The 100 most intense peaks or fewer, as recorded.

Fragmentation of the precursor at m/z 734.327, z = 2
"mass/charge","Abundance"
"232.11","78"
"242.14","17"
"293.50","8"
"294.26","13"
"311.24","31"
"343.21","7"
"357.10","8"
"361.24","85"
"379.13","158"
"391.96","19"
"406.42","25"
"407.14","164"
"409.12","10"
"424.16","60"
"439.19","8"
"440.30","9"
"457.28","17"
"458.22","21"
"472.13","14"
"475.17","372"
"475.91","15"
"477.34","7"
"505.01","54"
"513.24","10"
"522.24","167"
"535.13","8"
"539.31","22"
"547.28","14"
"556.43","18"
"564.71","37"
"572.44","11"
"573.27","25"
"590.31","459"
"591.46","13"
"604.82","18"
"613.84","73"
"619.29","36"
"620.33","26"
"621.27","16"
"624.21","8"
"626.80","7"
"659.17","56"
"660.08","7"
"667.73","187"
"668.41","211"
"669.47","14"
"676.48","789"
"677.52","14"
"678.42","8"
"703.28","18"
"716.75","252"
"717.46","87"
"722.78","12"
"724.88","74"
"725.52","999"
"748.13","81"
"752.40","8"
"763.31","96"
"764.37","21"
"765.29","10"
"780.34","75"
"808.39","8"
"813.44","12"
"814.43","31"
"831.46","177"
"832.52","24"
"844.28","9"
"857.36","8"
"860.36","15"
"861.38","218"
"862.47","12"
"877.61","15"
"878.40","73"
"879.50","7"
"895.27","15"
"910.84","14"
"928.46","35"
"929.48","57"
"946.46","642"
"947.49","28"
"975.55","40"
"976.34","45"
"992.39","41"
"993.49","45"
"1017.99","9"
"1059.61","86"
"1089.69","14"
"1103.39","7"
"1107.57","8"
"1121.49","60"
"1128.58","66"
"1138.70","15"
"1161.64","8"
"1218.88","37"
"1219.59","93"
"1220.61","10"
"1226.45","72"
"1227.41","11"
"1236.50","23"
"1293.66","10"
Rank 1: QLS(+79.97)IDQLDNEGR, high, 99%
PTMs: phosphorylation on S3 | Monoisotopic mass: 1466.6403 Da | Share of listed intensity explained: 62%
Labelled peaks: precursor-H2O^2 725.52, y8 946.46, y5 590.31, y4 475.17, b7-NH3 861.38, y7 831.46, b4 522.24, y7-H2O^2 407.14, b10-NH3 1219.59, y9 1059.61, y3 361.24, y2 232.11, b7-H3PO4 780.34, b7 878.40, y10^2 613.84, y10 1226.45, y10-H3PO4 1128.58, b4-H3PO4 424.16, y8-NH3 929.48, b8-NH3 976.34, b8 993.49, b8-H2O 975.55, y10-H3PO4^2 564.71, b5-H2O 619.29, y8-H2O 928.46, y7-NH3 814.43, b3-H3PO4 311.24, y8 13C 947.49, y5-NH3 573.27, y7 13C 832.52, b10 1236.50, b5-H3PO4 539.31, y4-NH3 458.22, y5 13C 591.46, b7-NH3 13C 862.47, y10 13C 1227.41, b10-NH3 13C 1220.61, b7 13C 879.50

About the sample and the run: Recorded for this sample: organism: Chlamydomonas reinhardtii; material: cells; genotype: wild type; medium: photoautotrophic, nitrogen-deficient, air with 5% CO2. Cleaved with trypsin. Instrument for these spectra: LTQ Orbitrap. The fragment scans are low resolution (about ±0.5 m/z).